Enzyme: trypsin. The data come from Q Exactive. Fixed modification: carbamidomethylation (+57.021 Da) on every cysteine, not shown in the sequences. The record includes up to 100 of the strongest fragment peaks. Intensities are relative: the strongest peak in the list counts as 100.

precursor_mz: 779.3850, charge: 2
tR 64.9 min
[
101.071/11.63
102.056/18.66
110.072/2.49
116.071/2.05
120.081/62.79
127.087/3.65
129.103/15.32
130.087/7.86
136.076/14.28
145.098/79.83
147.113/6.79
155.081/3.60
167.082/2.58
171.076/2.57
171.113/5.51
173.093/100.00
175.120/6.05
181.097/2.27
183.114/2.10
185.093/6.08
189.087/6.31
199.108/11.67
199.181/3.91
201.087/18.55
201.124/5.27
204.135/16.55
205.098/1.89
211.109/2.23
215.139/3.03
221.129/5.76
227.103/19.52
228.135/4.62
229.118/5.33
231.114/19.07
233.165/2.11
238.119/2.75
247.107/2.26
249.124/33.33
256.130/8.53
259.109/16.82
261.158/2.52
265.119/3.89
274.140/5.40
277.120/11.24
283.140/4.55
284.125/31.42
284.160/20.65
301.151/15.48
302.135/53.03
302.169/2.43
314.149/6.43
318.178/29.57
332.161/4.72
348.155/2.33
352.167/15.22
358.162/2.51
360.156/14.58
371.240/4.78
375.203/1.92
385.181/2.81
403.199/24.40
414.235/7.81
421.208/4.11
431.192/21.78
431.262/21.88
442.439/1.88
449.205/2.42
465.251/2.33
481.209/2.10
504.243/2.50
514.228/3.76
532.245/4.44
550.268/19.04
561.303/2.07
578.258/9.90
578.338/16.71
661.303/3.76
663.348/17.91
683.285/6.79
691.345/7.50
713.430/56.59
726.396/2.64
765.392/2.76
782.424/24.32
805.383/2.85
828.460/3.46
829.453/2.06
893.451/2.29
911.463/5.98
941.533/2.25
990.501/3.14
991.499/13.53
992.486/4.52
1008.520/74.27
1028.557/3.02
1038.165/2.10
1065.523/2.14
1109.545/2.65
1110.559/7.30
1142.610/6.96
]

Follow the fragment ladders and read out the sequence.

The 2+ precursor ion, m/z 779.3850, has neutral mass 1556.755 Da.

y ions in order from the C-terminus, measured from water plus a proton (19.018):
y1 147.113: +128.095 = K
y2 204.135: +57.022 = G
y3 318.178: +114.043 = N
y4 431.262: +113.084 = L/I
y5 578.338: +147.076 = F
y7 782.424: +204.086 = a gap (could be F + G, in either order)
y8 911.463: +129.039 = E
y9 1008.520: +97.057 = P
Gap from the last y ion to MH+: 549.24 = an unresolved gap

Series: b; read from: N-terminus; start: a proton (1.007):
b2 173.093: +172.086 = a gap (could be A + T, in either order)
b3 302.135: +129.042 = E
b4 449.205: +147.070 = F

Between the cleavages of b 449.205 and y 1008.520, by the precursor mass: 101.05 = T

So far the sequence reads <gap 172.086>EFTPE<gap 204.086>FLNGK, with masses in place of the unread parts. Mass does not tell L from I, so L stands for either.

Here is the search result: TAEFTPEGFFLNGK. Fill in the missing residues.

Gap 172.086 -> TA (172.085)
Gap 204.086 -> GF (204.090)
The whole peptide comes to 1556.751 Da, against 1556.755 measured.

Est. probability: 99%
Peak assignments: b(2) at 173.093; a(2) at 145.098; y(9) at 1008.520; Imm-F at 120.081; b(3) at 302.135; int. FT at 249.124; b(3)-H2O at 284.125; y(3) at 318.178; y(7) at 782.424; y(4) at 431.262; b(4)-H2O at 431.192; int. PE at 227.103; int. FT-H2O at 231.114; Imm-E at 102.056; int. AE at 201.087; int. EF-H2O at 259.109; y(5) at 578.338; y(2) at 204.135; y(3)-NH3 at 301.151; y(1)-H2O at 129.103; int. GFF at 352.167; y(9)-NH3 at 991.499; int. TP at 199.108; int. EF at 277.120; int. PEGFF at 578.258; y(1)-NH3 at 130.087; y(4)-NH3 at 414.235; int. PEGFFL at 691.345; y(1) at 147.113; y(8) at 911.463; int. FT-CO at 221.129; int. TP-CO at 171.113; a(3) at 274.140; int. LN at 228.135; b(5)-H2O at 532.245; a(4) at 421.208; b(2)-H2O at 155.081; y(9)-H2O at 990.501; y(7)-NH3 at 765.392; int. FL at 261.158; b(4) at 449.205; int. AEF at 348.155; int. GFFL at 465.251; y(8)-H2O at 893.451; int. TP-H2O at 181.097; int. FL-CO at 233.165; int. EGFF at 481.209; y(5)-NH3 at 561.303; int. FLN at 375.203; int. GF at 205.098